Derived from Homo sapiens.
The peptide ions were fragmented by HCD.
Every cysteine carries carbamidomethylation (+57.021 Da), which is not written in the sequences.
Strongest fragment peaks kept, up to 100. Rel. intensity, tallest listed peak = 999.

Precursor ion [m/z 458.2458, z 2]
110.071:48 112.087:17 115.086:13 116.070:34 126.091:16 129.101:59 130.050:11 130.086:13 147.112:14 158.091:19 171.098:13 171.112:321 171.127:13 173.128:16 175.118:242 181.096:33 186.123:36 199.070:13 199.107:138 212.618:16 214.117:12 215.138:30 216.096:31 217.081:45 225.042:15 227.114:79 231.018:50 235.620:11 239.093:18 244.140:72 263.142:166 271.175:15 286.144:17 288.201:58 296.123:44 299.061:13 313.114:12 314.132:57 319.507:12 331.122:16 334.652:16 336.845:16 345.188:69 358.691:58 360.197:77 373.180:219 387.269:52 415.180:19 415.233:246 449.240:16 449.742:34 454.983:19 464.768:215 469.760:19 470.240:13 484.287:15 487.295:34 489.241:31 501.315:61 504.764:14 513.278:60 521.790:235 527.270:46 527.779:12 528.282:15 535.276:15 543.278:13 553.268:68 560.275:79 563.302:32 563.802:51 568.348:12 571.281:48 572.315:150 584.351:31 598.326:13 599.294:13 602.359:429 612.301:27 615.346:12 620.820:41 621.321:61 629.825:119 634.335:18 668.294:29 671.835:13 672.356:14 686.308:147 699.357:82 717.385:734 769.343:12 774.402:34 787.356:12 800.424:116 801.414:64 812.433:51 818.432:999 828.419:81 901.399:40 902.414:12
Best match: PTDTNVLR
Est. probability: 70%
Close rivals: PTDTNVIR (prob. 25%)
Annotated peaks (first sequence): y7 (818.432), y6 (717.385), y5 (602.359), a2 (171.112), y1 (175.118), b2 (199.107), y7-H2O (800.424), y4 (501.315), y2 (288.201), b3 (314.132), y3 (387.269), int TD (217.081), b3-H2O (296.123), int NV-CO (186.123), b2-H2O (181.096), y5-H2O (584.351), int TN (216.096), b4 (415.180), y1-NH3 (158.091), imm(R-NH3) (112.087), int DTN (331.122), prec-H2O(2+) (449.240), y4-NH3 (484.287), y2-NH3 (271.175), int TD-H2O (199.070), int DTN-H2O (313.114), int NV (214.117)